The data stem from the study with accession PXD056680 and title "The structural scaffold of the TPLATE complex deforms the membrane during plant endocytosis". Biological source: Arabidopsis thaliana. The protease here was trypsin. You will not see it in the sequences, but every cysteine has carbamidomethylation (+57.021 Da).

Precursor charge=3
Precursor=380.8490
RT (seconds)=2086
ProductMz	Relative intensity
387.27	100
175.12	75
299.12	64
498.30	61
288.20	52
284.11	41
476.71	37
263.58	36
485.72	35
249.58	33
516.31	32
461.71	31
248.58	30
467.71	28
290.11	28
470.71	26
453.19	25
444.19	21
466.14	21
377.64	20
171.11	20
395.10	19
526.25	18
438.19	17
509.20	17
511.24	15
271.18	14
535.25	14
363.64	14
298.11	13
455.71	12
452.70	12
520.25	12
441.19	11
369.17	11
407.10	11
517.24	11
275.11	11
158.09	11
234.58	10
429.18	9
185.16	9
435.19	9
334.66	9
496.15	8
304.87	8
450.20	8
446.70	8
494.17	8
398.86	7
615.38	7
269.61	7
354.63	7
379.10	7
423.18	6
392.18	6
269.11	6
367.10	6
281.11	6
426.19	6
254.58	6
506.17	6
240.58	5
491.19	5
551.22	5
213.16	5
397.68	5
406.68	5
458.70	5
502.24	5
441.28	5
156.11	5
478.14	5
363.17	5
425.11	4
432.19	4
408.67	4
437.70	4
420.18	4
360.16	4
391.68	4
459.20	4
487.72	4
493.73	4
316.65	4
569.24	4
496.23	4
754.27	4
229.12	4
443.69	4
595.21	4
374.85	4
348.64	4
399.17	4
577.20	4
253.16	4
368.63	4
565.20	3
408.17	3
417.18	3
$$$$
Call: AVASGSVEVIR, carrying an iron(III) ion in place of three protons (+52.911 Da) at an undetermined site
Estimated confidence: 90%
Peak annotations: 175.12 y1 | 288.20 y2 | 387.27 y3 | 569.24 y4 | 334.66 y5²⁺ | 406.68 y7²⁺ | 450.20 y8²⁺ | 485.72 y9²⁺ | 535.25 y10²⁺ | 171.11 b2 | 754.27 b8 | 158.09 y1-NH3 | 271.18 y2-NH3 | 551.22 y4-H2O | 369.17 y6-H2O²⁺ | 397.68 y7-H2O²⁺ | 441.19 y8-H2O²⁺ | 476.71 y9-H2O²⁺ | 526.25 y10-H2O²⁺ | 374.85 precursor-H2O³⁺